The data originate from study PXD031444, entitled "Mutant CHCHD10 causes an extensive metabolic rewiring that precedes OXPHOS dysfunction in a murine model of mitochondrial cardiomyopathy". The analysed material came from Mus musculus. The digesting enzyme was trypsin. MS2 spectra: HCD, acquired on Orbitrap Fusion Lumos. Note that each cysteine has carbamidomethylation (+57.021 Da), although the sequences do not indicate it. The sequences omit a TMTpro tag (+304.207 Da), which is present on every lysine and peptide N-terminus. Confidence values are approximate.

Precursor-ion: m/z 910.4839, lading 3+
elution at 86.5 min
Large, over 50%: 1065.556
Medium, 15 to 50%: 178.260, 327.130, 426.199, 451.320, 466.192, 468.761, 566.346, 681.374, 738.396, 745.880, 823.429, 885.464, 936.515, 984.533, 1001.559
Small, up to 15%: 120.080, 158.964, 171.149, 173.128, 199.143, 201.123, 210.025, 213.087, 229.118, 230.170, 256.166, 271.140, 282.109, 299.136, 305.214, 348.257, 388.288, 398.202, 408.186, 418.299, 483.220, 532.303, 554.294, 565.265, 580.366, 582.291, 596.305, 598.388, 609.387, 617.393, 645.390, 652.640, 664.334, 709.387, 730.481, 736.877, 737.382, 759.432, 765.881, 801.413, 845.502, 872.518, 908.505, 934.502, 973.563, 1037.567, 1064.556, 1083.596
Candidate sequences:
1. GM[Oxidation]SLNLEPDNVGVVVFGN[Deamidated]DK, probability 99%
Elemental formula: C107[13C]14H195N25[15N]4O39S
Intensity explained: 69%
Cleavages seen: 12 of 19
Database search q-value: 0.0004
Source protein: ATP synthase F(1) complex subunit alpha, mitochondrial (Atp5f1a, Q03265)
Protein positions: 104-123
Organism: Mus musculus
Observed mass: 2728.430 Da
Peak assignments:
ion	m/z
imm F	120.08
int VV-CO	171.15
int SL-CO	173.13
int VV	199.14
int SL	201.12
int PD	213.09
int VGV	256.17
int NVG	271.14
cleaved tag	305.21
int PDN	327.13
int PDNV	426.20
y1	451.32
int PDNVG	483.22
b3-CH4SO	532.30
y2	566.35
int PDNVGV	582.29
b3	596.31
b4-CH4SO	645.39
y3	681.37
b4	709.39
y4	738.40
b5-CH4SO	759.43
b5	823.43
b6-CH4SO	872.52
y5	885.46
b6	936.52
y6	984.53
b7-CH4SO	1001.56
a7	1037.57
b7	1065.56
y7	1083.60